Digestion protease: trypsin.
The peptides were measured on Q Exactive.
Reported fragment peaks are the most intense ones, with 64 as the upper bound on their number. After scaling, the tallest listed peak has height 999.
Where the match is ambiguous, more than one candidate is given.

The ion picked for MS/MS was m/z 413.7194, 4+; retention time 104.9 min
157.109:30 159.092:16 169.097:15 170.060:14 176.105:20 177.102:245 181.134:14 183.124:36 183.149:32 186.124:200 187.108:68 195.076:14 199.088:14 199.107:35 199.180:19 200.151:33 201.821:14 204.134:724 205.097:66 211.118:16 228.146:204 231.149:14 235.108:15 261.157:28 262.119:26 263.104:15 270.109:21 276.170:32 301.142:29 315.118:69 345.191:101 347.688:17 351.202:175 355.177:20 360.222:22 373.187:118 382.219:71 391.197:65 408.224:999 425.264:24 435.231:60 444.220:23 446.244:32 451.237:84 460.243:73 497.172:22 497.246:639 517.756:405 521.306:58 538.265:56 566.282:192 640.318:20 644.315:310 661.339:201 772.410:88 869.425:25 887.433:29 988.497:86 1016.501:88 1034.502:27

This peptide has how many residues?
Length: 15 residues.

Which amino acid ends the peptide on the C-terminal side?
It is lysine (K).

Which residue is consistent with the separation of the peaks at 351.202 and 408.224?
It works out to 57.022, which fits glycine (G) (residue mass 57.021).

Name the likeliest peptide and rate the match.
RAPGDFKFDPLGFGK (confidence 0.99)

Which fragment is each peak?
- 408.224: y(4)
- 204.134: y(2)
- 497.246: b(5)
- 517.756: b(9)++
- 644.315: b(6)
- 177.102: int(GF-CO)
- 228.146: b(2)
- 186.124: y(2)-H2O
- 566.282: b(10)++
- 351.202: y(3)
- 1016.501: b(9)-H2O
- 772.410: b(7)
- 451.237: b(8)-H2O++
- 460.243: b(8)++
- 382.219: b(4)
- 187.108: y(2)-NH3
- 205.097: int(GF)
- 391.197: y(4)-NH3
- 521.306: y(5)
- 538.265: int(DFKF)
- 200.151: a(2)
- 276.170: int(FK)
- 261.157: y(5)++
- 1034.502: b(9)
- 262.119: int(GFG)
- 270.109: int(PGD)
- 176.105: y(3)++
- 211.118: b(2)-NH3
- 169.097: int(AP)
- 235.108: int(DF-CO)
- 263.104: int(DF)

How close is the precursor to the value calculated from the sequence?
The error is -2.0 ppm relative to the theoretical m/z of 413.7202.